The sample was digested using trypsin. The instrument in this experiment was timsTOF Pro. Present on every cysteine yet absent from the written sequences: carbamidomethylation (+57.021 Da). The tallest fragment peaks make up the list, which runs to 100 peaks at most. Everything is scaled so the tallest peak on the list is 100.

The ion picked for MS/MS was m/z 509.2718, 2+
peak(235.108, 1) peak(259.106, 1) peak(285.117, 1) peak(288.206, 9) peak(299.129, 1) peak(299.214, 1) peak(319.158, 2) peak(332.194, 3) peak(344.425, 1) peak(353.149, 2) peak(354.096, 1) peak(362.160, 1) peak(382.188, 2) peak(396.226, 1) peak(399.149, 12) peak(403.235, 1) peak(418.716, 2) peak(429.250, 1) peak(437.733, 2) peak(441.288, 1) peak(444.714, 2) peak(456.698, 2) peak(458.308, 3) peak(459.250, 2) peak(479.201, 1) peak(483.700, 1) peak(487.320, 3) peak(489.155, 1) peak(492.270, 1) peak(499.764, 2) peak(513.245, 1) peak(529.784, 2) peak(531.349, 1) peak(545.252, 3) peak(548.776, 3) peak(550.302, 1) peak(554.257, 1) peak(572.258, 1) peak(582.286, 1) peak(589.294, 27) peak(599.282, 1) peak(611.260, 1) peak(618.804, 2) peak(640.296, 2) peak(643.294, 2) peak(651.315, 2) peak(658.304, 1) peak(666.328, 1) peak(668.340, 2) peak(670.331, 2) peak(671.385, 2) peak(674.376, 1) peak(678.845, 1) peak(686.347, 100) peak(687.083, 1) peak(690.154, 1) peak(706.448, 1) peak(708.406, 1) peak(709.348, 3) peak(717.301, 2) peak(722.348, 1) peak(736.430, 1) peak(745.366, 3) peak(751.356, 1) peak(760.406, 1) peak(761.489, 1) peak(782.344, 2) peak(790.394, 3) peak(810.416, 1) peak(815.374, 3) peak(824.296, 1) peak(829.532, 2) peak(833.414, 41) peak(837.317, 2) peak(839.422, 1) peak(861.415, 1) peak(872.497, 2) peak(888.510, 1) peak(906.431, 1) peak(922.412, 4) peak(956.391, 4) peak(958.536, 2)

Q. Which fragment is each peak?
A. {"288.206": "y2", "332.194": "b3", "399.149": "internal-PGED", "403.235": "y3", "429.250": "b4", "589.294": "y5", "668.340": "y6-H2O", "686.347": "y6", "833.414": "y7"}

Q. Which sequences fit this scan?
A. {"AIFPGEDIR": "99%"}

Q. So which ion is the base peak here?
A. That peak, m/z 686.347, is y6: the last 6 residues (PGEDIR), charge 1+.

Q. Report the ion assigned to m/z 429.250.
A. The ion b4 gives the peak at m/z 429.250; it corresponds to the first 4 residues (AIFP), charge 1+.

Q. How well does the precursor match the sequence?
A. A theoretical m/z of 509.2718 puts the error at 0.0 ppm.

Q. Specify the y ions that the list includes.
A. y2, y3, y5, y6 and y7.